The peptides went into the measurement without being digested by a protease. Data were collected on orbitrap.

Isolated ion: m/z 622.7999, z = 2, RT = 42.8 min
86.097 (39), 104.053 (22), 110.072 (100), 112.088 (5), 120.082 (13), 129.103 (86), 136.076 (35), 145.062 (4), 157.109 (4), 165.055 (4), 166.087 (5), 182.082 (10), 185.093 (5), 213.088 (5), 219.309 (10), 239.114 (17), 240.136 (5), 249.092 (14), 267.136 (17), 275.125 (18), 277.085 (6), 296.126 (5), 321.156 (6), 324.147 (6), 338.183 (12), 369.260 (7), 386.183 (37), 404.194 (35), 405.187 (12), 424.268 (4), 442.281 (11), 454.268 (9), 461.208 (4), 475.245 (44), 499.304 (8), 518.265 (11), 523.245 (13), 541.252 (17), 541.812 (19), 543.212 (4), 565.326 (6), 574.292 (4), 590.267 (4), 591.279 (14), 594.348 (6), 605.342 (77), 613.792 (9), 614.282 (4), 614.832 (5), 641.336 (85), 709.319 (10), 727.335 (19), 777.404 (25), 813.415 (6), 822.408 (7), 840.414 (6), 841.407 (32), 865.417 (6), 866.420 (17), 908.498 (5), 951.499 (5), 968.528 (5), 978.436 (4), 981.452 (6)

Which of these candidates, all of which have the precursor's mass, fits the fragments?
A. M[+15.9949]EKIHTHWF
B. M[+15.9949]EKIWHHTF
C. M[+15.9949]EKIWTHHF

Answer: B (M[+15.9949]EKIWHHTF).

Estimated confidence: firm, 99%
Fragment assignments:
y1 +F: 166.09
y2 +T: 267.14
y3 +H: 404.19
y4 +H: 541.25
y5 +W: 727.34
y6 +I: 840.41
y7 +K: 968.53
b2 +M[+15.9949]E: 277.09
b3 +K: 405.19
b4 +I: 518.27
b6 +WH: 841.41
y3-H2O: 386.18
y4-H2O: 523.25
y5-H2O: 709.32
y6-H2O: 822.41
y7-NH3: 951.50
b2-CH4SO: 213.09
b4-CH4SO: 454.27
b6-CH4SO: 777.40
a2: 249.09
a6: 813.42
prec-H2O++: 613.79
prec-NH3++: 614.28
internal-HT: 239.11
internal-HH: 275.13
internal-WH: 324.15
internal-WHH: 461.21
internal-KIWH: 565.33
internal-IWHH: 574.29
imm L/I: 86.10
imm M: 104.05
imm H: 110.07
imm F: 120.08